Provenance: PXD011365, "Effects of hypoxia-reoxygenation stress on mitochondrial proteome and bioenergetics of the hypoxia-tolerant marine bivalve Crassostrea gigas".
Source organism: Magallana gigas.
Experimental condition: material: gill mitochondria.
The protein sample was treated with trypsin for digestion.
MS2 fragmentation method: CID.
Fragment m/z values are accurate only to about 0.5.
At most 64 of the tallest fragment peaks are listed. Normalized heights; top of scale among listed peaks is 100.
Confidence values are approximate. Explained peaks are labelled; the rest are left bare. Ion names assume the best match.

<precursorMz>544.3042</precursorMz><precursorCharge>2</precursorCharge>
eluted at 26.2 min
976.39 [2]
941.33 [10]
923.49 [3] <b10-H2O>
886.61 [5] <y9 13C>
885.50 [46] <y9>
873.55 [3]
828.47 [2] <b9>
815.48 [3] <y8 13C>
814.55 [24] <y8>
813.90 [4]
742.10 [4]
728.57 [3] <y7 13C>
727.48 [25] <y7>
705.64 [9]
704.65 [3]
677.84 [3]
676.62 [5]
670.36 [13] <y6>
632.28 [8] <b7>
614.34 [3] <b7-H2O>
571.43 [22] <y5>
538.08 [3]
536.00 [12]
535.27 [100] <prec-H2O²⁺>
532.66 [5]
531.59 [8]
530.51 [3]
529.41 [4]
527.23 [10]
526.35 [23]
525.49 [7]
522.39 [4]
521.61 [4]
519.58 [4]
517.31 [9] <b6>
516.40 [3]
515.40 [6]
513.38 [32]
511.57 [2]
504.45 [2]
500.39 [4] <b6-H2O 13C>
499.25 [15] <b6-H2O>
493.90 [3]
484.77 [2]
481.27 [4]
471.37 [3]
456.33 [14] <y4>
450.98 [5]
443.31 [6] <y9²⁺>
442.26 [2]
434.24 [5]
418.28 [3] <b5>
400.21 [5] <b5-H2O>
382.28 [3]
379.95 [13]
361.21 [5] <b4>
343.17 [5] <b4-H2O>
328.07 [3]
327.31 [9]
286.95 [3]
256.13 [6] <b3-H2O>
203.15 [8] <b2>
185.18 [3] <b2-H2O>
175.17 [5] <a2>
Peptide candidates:
* TTASGVDPVIK (confidence 0.99)
Modifications: none; Molecular formula: C47H82N12O17; Calculated mass: 1086.5921 Da; Error: +1.6 ppm; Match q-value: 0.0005; Observed mass: 1086.594 Da; Residues the ladder does not order: P8-V9, I10-K11